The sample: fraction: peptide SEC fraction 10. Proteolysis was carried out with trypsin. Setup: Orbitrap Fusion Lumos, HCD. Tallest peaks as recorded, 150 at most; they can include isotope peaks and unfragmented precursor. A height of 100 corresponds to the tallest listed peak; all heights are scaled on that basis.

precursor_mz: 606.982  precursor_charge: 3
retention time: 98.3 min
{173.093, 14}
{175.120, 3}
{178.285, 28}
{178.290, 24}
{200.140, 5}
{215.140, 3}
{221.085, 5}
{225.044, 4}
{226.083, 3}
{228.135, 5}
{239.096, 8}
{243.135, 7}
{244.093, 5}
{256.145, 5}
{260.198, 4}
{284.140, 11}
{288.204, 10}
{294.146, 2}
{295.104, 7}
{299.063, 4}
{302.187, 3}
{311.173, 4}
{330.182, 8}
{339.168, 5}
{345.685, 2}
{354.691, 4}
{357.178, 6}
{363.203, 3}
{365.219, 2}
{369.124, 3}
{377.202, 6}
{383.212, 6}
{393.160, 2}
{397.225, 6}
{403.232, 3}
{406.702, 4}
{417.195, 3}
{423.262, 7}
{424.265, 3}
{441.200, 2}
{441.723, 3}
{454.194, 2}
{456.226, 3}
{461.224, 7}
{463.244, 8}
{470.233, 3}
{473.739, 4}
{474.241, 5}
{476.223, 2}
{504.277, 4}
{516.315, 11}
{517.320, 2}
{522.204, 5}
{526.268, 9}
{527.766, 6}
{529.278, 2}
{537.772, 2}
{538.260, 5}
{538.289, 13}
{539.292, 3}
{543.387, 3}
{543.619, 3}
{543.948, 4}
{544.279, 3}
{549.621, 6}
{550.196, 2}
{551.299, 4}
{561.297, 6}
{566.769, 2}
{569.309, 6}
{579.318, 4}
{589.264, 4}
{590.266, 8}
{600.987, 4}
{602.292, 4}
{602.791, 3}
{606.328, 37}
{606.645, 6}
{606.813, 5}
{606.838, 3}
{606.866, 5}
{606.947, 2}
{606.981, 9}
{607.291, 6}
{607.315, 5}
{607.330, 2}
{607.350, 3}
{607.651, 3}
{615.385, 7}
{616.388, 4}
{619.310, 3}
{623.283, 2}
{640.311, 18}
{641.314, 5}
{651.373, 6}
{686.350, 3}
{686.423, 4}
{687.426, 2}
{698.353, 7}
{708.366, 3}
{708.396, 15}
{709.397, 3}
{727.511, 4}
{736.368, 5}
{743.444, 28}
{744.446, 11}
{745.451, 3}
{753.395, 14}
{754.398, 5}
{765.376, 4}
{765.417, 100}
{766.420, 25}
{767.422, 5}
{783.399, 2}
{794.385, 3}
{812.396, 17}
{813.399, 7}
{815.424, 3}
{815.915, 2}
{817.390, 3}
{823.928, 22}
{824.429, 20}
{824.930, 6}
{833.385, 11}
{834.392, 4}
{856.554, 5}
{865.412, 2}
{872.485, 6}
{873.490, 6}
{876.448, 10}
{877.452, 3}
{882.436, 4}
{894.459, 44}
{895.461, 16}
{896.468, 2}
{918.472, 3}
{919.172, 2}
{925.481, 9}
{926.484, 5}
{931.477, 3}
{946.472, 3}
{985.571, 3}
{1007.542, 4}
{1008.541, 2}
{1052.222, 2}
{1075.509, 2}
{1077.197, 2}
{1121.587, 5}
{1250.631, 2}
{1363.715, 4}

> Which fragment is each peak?
260.198 (y2); 423.262 (y3); 538.289 (y4); 651.373 (y5); 708.396 (y6); 765.417 (y7); 383.212 (y7 2+); 894.459 (y8); 1007.542 (y9); 504.277 (y9 2+); 1121.587 (y10); 561.297 (y10 2+); 1250.631 (y11); 1363.715 (y12); 823.928 (y14 2+); 549.621 (y14 3+); 173.093 (b2); 456.226 (b4); 569.309 (b5); 698.353 (b6); 812.396 (b7); 925.481 (b8); 876.448 (y8-H2O); 551.299 (b5-H2O); 794.385 (b7-H2O); 606.981 (precursor 3+); 200.140 (NL-CO internal); 215.140 (LE-CO internal); 226.083 (EN-H2O internal); 228.135 (NL internal); 243.135 (LE internal); 244.093 (EN internal); 256.145 (PW-CO internal); 284.140 (PW internal); 339.168 (LEN-H2O internal); 357.178 (LEN internal); 397.225 (PWL internal); 526.268 (PWLE internal); 640.311 (PWLEN internal); 753.395 (PWLENL internal); 424.265 (y3 13C); 539.292 (y4 13C); 607.315 (precursor 3+ 13C); 607.651 (precursor 3+ 13C2); 641.314 (PWLEN internal 13C); 709.397 (y6 13C); 754.398 (PWLENL internal 13C); 766.420 (y7 13C); 767.422 (y7 13C2); 813.399 (b7 13C); 824.429 (y14 2+ 13C); 824.930 (y14 2+ 13C2); 877.452 (y8-H2O 13C); 895.461 (y8 13C); 896.468 (y8 13C2); 926.484 (b8 13C); 1008.541 (y9 13C)

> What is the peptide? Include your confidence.
TAPWLENLEGGIDYLK
Estimated confidence: near certain